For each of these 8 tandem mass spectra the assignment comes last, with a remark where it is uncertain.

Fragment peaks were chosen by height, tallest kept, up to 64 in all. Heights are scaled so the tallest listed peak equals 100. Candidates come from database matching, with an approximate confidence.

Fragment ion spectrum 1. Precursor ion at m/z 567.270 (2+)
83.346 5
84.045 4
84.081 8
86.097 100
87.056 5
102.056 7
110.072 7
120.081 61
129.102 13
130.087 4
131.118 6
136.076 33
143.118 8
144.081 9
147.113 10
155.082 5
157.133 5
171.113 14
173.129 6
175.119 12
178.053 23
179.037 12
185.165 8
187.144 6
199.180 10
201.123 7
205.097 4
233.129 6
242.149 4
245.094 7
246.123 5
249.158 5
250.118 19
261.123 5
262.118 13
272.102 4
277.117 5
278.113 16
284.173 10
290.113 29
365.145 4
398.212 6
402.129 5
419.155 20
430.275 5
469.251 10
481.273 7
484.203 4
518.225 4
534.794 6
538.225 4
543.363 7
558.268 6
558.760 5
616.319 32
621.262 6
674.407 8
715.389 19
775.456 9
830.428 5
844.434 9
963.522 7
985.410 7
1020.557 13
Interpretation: [Formyl]-NFEVFANHK
Chance of being right: 0.85
Matched intensity: 40%
Bonds covered: 7 of 8
Precursor neutral mass: 1132.525 Da
Ion assignments: [(84.045, "E-H2O immonium"), (84.081, "K-NH3 immonium"), (87.056, "N immonium"), (102.056, "E immonium"), (110.072, "H immonium"), (120.081, "F immonium"), (129.102, "y1-H2O"), (130.087, "y1-NH3"), (147.113, "y1"), (262.118, "a2"), (272.102, "b2-H2O"), (284.173, "y2"), (290.113, "b2"), (398.212, "y3"), (402.129, "b3-NH3"), (419.155, "b3"), (469.251, "y4"), (518.225, "b4"), (558.268, "parent-H2O^2+"), (558.760, "parent-NH3^2+"), (616.319, "y5"), (715.389, "y6"), (844.434, "y7")]

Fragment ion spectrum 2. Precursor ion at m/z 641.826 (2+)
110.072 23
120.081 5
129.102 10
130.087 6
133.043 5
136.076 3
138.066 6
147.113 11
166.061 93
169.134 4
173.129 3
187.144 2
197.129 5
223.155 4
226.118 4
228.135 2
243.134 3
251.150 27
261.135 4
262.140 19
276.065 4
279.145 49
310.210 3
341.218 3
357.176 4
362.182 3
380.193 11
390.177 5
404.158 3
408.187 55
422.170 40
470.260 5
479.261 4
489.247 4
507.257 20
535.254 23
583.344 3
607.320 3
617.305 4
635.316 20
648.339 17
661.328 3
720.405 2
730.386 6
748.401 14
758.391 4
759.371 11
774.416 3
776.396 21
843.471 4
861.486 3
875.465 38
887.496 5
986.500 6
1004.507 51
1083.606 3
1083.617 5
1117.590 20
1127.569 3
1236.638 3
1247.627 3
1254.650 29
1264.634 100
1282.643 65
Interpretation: [Formyl]-HLEVQLLC[Carbamidomethyl]DK
Chance of being right: 0.90
Matched intensity: 79%
Bonds covered: 9 of 9
Precursor neutral mass: 1281.637 Da
Ion assignments: [(110.072, "H immonium"), (129.102, "y1-H2O"), (130.087, "y1-NH3"), (133.043, "C(cam) immonium"), (138.066, "a1"), (147.113, "y1"), (166.061, "b1"), (228.135, "internal-VQ"), (243.134, "internal-LE"), (251.150, "a2"), (261.135, "b2-H2O"), (262.140, "y2"), (276.065, "internal-C[Carbamidomethyl]D"), (279.145, "b2"), (341.218, "internal-VQL"), (357.176, "internal-EVQ"), (380.193, "a3"), (390.177, "b3-H2O"), (404.158, "y3-H2O"), (408.187, "b3"), (422.170, "y3"), (470.260, "internal-LEVQ"), (479.261, "a4"), (489.247, "b4-H2O"), (507.257, "b4"), (535.254, "y4"), (607.320, "a5"), (617.305, "b5-H2O"), (635.316, "b5"), (648.339, "y5"), (720.405, "a6"), (730.386, "b6-H2O"), (748.401, "b6"), (758.391, "y6-H2O"), (759.371, "y6-NH3"), (776.396, "y6"), (843.471, "b7-H2O"), (861.486, "b7"), (875.465, "y7"), (986.500, "y8-H2O"), (1004.507, "y8"), (1117.590, "y9"), (1282.643, "parent")]

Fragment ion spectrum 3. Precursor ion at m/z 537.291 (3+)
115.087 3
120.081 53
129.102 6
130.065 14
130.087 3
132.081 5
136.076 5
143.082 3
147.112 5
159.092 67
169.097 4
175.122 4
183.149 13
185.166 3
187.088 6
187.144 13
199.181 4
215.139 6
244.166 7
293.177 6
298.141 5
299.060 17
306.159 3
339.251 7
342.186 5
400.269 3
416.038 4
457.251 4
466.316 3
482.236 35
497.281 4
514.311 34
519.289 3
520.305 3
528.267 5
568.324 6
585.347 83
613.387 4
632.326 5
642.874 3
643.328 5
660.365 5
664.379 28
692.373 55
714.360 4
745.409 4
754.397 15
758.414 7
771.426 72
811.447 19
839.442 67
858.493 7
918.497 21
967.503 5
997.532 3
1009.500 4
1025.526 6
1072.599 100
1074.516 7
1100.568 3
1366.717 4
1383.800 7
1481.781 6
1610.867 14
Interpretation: ED[Dehydrated]VRPIFWANRPK
Chance of being right: 0.75
Next best: E[Dehydrated]DVRPIFWANRPK - 0.15
Positional isomers that this scan does not fully resolve.
Precursor neutral mass: 1608.851 Da
Ion assignments, assuming the first: [(120.081, "F immonium"), (129.102, "y1-H2O"), (130.087, "y1-NH3"), (147.112, "y1"), (159.092, "W immonium"), (244.166, "y2"), (293.177, "y5^2+"), (298.141, "a3"), (342.186, "internal-ANR"), (400.269, "y3"), (466.316, "internal-VRPI"), (482.236, "b4"), (497.281, "y4-NH3"), (514.311, "y4"), (528.267, "internal-WANR"), (568.324, "y5-NH3"), (585.347, "y5"), (642.874, "y10^2+"), (664.379, "a6"), (692.373, "b6"), (754.397, "y6-NH3"), (771.426, "y6"), (811.447, "a7"), (839.442, "b7"), (918.497, "y7"), (997.532, "a8"), (1025.526, "b8"), (1383.800, "y11")]

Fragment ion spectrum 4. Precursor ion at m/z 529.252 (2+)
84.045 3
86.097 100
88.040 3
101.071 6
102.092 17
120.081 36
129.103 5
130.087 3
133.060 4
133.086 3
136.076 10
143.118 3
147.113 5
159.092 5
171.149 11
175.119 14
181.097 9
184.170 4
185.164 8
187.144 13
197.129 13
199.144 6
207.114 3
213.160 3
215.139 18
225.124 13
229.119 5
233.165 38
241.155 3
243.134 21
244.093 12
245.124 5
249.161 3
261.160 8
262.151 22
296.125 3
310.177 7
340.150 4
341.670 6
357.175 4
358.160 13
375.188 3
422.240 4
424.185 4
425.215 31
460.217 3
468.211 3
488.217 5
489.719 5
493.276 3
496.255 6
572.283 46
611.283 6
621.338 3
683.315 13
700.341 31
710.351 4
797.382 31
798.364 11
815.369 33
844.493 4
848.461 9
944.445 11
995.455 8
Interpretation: [Formyl]-TLDQFYSR
Chance of being right: 0.85
Matched intensity: 61%
Bonds covered: 6 of 7
Precursor neutral mass: 1056.489 Da
Ion assignments: [(84.045, "Q-NH3 immonium"), (86.097, "L/I immonium"), (88.040, "D immonium"), (101.071, "Q immonium"), (120.081, "F immonium"), (136.076, "Y immonium"), (175.119, "y1"), (215.139, "a2"), (225.124, "b2-H2O"), (229.119, "internal-LD"), (243.134, "b2"), (244.093, "internal-DQ"), (245.124, "y2-NH3"), (262.151, "y2"), (340.150, "b3-H2O"), (341.670, "y5-H2O^2+"), (357.175, "internal-LDQ"), (358.160, "b3"), (425.215, "y3"), (468.211, "b4-H2O"), (572.283, "y4"), (683.315, "y5-NH3"), (700.341, "y5"), (815.369, "y6")]

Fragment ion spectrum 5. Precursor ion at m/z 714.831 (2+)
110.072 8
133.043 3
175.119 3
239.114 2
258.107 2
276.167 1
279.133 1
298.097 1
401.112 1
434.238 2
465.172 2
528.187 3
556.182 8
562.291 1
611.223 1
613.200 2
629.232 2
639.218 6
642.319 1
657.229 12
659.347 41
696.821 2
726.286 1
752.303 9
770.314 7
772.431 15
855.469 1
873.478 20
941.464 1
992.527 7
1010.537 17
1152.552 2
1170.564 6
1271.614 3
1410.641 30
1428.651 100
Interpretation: [Formyl]-ETC[Carbamidomethyl]HTLPQSATR
Chance of being right: 0.85
Matched intensity: 87%
Bonds covered: 10 of 11
Precursor neutral mass: 1427.647 Da
Ion assignments: [(110.072, "H immonium"), (133.043, "C(cam) immonium"), (175.119, "y1"), (239.114, "internal-HT"), (276.167, "y2"), (298.097, "internal-C[Carbamidomethyl]H"), (401.112, "b3-H2O"), (434.238, "y4"), (528.187, "a4"), (556.182, "b4"), (562.291, "y5"), (629.232, "a5"), (639.218, "b5-H2O"), (642.319, "y6-NH3"), (657.229, "b5"), (659.347, "y6"), (752.303, "b6-H2O"), (770.314, "b6"), (772.431, "y7"), (855.469, "y8-H2O"), (873.478, "y8"), (992.527, "y9-H2O"), (1010.537, "y9"), (1152.552, "y10-H2O"), (1170.564, "y10"), (1271.614, "y11"), (1428.651, "parent")]

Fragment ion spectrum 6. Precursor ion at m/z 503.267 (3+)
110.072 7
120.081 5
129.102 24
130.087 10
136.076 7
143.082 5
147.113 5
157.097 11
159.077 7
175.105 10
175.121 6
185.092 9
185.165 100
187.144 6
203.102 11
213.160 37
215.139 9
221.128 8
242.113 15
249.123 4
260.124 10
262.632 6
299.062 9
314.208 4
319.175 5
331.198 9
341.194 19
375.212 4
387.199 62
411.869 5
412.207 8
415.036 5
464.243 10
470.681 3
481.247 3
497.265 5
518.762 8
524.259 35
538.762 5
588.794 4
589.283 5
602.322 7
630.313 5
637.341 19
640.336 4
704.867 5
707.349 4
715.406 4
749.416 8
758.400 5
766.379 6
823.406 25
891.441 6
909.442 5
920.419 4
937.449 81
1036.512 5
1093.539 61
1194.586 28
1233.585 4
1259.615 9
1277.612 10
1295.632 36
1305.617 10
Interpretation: VLTTGVNGELHPS[Formyl]R
Chance of being right: 0.85
Matched intensity: 77%
Bonds covered: 12 of 13
Precursor neutral mass: 1506.779 Da
Ion assignments: [(110.072, "H immonium"), (129.102, "internal-GV-CO"), (157.097, "internal-GV"), (159.077, "internal-TG"), (175.121, "y1"), (185.092, "internal-TT-H2O"), (185.165, "a2"), (187.144, "internal-LT-CO"), (203.102, "internal-TT"), (213.160, "b2"), (215.139, "internal-LT"), (242.113, "internal-TTG-H2O"), (260.124, "internal-TTG"), (262.632, "y4^2+"), (314.208, "b3"), (319.175, "y5^2+"), (387.199, "y3"), (412.207, "y7^2+"), (497.265, "parent-H2O^3+"), (518.762, "y9^2+"), (524.259, "y4"), (538.762, "y10-NH3^2+"), (588.794, "y11-H2O^2+"), (589.283, "y11-NH3^2+"), (637.341, "y5"), (704.867, "y13^2+"), (766.379, "y6"), (823.406, "y7"), (920.419, "y8-NH3"), (937.449, "y8"), (1036.512, "y9"), (1093.539, "y10"), (1194.586, "y11"), (1295.632, "y12")]

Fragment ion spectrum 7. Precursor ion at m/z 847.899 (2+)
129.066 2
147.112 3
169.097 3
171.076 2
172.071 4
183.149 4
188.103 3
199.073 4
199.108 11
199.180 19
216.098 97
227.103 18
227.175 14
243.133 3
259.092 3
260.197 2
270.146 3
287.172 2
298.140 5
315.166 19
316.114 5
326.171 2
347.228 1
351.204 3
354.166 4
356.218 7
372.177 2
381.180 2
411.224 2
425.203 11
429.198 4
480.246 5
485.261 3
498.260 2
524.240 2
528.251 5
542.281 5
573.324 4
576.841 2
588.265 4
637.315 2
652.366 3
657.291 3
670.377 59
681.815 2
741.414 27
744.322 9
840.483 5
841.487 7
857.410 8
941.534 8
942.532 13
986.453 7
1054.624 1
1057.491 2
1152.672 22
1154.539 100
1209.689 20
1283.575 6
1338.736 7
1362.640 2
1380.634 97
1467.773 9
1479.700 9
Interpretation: TNVPEPAELSEFM[Dioxidation]AK
Chance of being right: 0.90
Matched intensity: 59%
Bonds covered: 12 of 14
Precursor neutral mass: 1693.783 Da
Ion assignments: [(147.112, "y1"), (169.097, "internal-PA"), (188.103, "a2"), (199.073, "b2-NH3"), (199.108, "internal-PE-CO"), (216.098, "b2"), (227.103, "internal-PE"), (243.133, "internal-EL"), (287.172, "a3"), (298.140, "b3-NH3"), (315.166, "b3"), (326.171, "internal-VPE"), (381.180, "y3"), (411.224, "internal-PAEL"), (524.240, "b5-NH3"), (528.251, "y4"), (637.315, "internal-PEPAEL"), (657.291, "y5"), (681.815, "y12-H2O^2+"), (744.322, "y6"), (857.410, "y7"), (986.453, "y8"), (1057.491, "y9"), (1154.539, "y10"), (1283.575, "y11"), (1380.634, "y12"), (1479.700, "y13")]

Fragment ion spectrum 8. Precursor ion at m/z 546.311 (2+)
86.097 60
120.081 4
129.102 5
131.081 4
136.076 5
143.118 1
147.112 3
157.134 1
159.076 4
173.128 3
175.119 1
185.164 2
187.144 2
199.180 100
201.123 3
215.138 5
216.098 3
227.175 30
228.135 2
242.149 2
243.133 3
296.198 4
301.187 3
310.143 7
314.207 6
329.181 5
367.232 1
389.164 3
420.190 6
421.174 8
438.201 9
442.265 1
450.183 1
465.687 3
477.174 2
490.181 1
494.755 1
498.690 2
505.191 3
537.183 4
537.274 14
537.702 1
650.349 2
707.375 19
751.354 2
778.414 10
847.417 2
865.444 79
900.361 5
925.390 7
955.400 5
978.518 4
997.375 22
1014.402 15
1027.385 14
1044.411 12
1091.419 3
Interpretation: LISAGIVQM[Dioxidation]K
Chance of being right: 0.90
Matched intensity: 73%
Bonds covered: 8 of 9
Precursor neutral mass: 1090.607 Da
Ion assignments: [(86.097, "L/I immonium"), (129.102, "y1-H2O"), (131.081, "internal-SA-CO"), (147.112, "y1"), (159.076, "internal-SA"), (173.128, "internal-IS-CO"), (199.180, "a2"), (201.123, "internal-IS"), (216.098, "internal-SAG"), (227.175, "b2"), (228.135, "internal-VQ"), (242.149, "internal-AGI"), (296.198, "b3-H2O"), (310.143, "y2"), (314.207, "b3"), (329.181, "internal-ISAG"), (367.232, "b4-H2O"), (420.190, "y3-H2O"), (421.174, "y3-NH3"), (438.201, "y3"), (442.265, "b5"), (537.274, "y4"), (650.349, "y5"), (707.375, "y6"), (778.414, "y7"), (865.444, "y8")]

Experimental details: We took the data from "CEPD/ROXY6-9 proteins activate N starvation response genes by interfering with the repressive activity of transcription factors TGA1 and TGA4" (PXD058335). This sample is of Arabidopsis thaliana origin. Peptides were produced with trypsin as the protease. Acquisition was done on Q Exactive HF. Fragments with a clear isotope pattern were recalculated as singly charged ions.